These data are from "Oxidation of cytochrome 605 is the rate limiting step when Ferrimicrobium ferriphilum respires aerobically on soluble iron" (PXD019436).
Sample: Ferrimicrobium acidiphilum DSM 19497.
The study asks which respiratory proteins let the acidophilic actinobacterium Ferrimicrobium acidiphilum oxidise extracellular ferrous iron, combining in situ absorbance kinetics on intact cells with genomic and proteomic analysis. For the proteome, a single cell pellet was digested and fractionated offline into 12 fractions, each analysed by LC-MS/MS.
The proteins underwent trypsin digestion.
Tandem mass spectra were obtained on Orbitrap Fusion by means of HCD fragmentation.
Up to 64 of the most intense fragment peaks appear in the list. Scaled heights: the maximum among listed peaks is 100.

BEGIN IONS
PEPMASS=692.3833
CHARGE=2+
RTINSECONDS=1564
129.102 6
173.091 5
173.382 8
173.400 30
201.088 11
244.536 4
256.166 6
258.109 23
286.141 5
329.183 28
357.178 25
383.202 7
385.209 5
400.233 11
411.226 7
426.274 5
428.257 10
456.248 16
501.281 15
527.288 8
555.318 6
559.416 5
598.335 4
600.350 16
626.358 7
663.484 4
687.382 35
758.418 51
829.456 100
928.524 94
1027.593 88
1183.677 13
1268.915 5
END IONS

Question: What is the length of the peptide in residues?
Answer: It contains 14 residues.

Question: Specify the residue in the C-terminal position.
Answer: Arginine, R.

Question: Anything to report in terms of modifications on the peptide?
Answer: No, there is none to report.

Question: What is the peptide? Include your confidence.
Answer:
* AEGVVVAASVTPQR, very strong, 99%

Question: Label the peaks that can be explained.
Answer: 829.46 y8, 928.52 y9, 1027.59 y10, 758.42 y7, 687.38 y6, 329.18 a4, 357.18 b4, 258.11 b3, 456.25 b5, 600.35 y5, 501.28 y4, 1183.68 y12, 400.23 y3, 201.09 b2, 383.20 y3-NH3, 626.36 b7, 256.17 int(GVV), 555.32 b6, 385.21 int(EGVV), 173.09 a2, 286.14 int(EGV)

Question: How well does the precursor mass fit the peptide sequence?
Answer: The mass error is +0.2 ppm, as the calculated m/z is 692.3832.